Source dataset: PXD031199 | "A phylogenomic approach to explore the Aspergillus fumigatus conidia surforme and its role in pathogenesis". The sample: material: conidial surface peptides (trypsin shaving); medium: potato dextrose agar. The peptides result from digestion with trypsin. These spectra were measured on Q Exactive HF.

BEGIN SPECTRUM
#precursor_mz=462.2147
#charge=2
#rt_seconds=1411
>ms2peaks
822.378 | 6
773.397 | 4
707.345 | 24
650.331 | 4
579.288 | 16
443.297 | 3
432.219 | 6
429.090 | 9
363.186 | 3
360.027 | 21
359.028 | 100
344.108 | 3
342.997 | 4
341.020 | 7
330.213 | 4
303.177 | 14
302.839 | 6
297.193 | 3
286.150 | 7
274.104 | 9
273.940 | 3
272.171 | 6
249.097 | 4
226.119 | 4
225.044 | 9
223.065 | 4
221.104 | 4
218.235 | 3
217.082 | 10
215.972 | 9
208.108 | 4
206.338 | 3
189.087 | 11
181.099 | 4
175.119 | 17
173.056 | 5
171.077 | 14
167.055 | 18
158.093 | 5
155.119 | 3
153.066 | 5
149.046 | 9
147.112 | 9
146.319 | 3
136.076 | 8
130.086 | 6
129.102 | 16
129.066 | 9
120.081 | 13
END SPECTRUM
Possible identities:
* TDGAFEQR, probability 0.99
Formula: C38H58N12O15
Monoisotopic mass: 922.4145 Da
Neutral mass: 922.415 Da
Cleavage: one end was not made by the enzyme
Stretches of unproven order: none
What each peak is: 707.345: y(6), 175.119: y(1), 579.288: y(4), 303.177: y(2), 120.081: immonium F, 189.087: a(2), 217.082: b(2), 274.104: b(3), 286.150: y(2)-NH3, 432.219: y(3), 822.378: y(7), 158.093: y(1)-NH3, 650.331: y(5)